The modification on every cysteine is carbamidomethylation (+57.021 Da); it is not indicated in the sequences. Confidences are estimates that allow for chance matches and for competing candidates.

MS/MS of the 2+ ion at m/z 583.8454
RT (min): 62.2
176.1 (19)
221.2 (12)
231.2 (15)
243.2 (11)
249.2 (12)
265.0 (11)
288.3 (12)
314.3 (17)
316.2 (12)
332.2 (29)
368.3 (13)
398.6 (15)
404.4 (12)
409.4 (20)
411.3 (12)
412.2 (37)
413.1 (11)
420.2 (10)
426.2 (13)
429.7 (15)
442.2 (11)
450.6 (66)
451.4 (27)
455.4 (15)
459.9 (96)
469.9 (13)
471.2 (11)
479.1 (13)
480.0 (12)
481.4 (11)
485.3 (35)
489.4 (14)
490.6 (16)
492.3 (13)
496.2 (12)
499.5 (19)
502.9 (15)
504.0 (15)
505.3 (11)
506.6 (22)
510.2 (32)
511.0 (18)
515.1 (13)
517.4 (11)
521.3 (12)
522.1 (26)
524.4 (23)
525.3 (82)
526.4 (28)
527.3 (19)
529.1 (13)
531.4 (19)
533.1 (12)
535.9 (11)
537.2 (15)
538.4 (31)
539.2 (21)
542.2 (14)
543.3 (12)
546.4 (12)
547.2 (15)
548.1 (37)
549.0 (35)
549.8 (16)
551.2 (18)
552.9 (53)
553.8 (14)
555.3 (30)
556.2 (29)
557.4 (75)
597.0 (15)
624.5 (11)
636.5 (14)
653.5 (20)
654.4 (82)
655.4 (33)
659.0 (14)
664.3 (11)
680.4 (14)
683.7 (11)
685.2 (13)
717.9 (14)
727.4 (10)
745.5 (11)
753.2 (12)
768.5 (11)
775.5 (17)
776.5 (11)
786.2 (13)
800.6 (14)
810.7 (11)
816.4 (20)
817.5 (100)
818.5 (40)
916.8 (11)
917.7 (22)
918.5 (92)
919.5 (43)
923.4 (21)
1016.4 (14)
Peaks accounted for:
- 817.5: y6
- 459.9: y7++
- 918.5: y7
- 525.3: y4
- 654.4: y5
- 919.5: y7 iso1
- 818.5: y6 iso1
- 412.2: y3
- 655.4: y5 iso1
- 510.2: y8++
- 526.4: y4 iso1
- 409.4: y6++
- 1016.4: b8
- 221.2: a2
- 249.2: b2
- 413.1: y3 iso1
Candidates, best first: {"FTTYEIR[Label:13C(6)]VK[Label:2H(4)]": "99%"}
Theoretical neutral mass: 1165.6740 Da; Precursor mass error: +1.9 ppm; Matched intensity: 33%; Protein's organism: Homo sapiens; Measured neutral mass: 1165.676 Da; Order not shown by the fragments: R7-V8

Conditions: Organism of origin: Homo sapiens. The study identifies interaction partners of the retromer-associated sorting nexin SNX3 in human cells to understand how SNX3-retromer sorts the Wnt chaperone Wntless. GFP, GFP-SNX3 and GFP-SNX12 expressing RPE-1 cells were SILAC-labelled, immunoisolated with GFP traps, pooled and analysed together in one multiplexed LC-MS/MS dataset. The sample: strain: RPE-1; material: cell lysate; extract: GFP nanotrap immunoprecipitation; silac channels: GFP (light), GFP-SNX3 (medium), GFP-SNX12 (heavy). Protease for the digest: trypsin. Instrument used: LTQ Orbitrap Velos. Fragmentation used: CID. The fragment scans are low resolution (about ±0.5 m/z).